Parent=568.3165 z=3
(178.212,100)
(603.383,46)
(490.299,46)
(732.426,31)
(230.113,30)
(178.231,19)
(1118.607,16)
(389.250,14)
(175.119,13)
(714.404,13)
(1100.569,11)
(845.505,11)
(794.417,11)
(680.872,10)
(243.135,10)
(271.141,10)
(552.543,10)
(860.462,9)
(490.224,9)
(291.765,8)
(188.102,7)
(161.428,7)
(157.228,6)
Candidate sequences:
#1 TQLK[+114.0429]GSELEITLTR - 99%
PTMs: a diglycine remnant of ubiquitin on K4
Precursor error: +0.9 ppm
Matched intensity: 51%
Cleavages seen: 9 of 13
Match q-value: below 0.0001
Source protein: Isoleucine--tRNA ligase, cytoplasmic (IARS1, P41252)
Location: 1058-1071
Taxon: Homo sapiens
Precursor neutral mass: 1701.928 Da
Residues whose order the peaks leave open: T1-Q2, G5-E7, L12-T13
Labelled peaks: 603.383 is y5, 490.299 is y4, 732.426 is y6, 230.113 is b2, 1118.607 is y10, 389.250 is y3, 175.119 is y1, 845.505 is y7, 680.872 is y11^2, 243.135 is internal-EL

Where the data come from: Sampled organism(s): Homo sapiens. Conditions of this sample: strain: HEK293T; material: cells; genotype: mysterin wild type overexpression; extract: K-ε-GG ubiquitin remnant peptide enrichment. The sample was digested using trypsin. MS instrument: Orbitrap Fusion Lumos | fragmentation: HCD.